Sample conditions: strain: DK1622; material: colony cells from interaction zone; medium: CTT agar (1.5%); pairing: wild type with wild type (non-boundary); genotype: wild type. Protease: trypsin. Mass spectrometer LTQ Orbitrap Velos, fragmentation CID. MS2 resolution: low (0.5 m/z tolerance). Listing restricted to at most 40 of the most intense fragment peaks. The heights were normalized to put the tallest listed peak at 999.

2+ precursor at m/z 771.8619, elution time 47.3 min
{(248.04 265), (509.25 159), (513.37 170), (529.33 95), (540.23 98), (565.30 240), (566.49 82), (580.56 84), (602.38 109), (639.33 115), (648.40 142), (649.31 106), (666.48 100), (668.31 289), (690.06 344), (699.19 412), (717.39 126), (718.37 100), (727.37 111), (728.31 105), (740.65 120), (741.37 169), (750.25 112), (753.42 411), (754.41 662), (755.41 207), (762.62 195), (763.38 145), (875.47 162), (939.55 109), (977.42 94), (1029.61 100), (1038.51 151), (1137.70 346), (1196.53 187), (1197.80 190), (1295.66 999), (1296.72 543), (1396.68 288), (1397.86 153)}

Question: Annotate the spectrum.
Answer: 248.04 y2 +TQ | 717.39 y7 | 875.47 y9 +TG | 540.23 b4 | 668.31 b5 +Q | 1038.51 b9 | 1196.53 b11 +SA | 1295.66 b12 +V | 648.40 b12++ | 1396.68 b13 +T | 699.19 b13++ | 602.38 y6-H2O | 690.06 b13-H2O++ | 741.37 a6 | 1296.72 b12 isotope | 1397.86 b13 isotope

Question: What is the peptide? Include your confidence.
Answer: RYGYQTGPDSAVTQ
Certainty: confident
Runners-up: none

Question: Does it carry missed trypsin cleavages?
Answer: No cut occurred after R1, so the count is 1.

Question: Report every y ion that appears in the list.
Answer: y2, y7 and y9.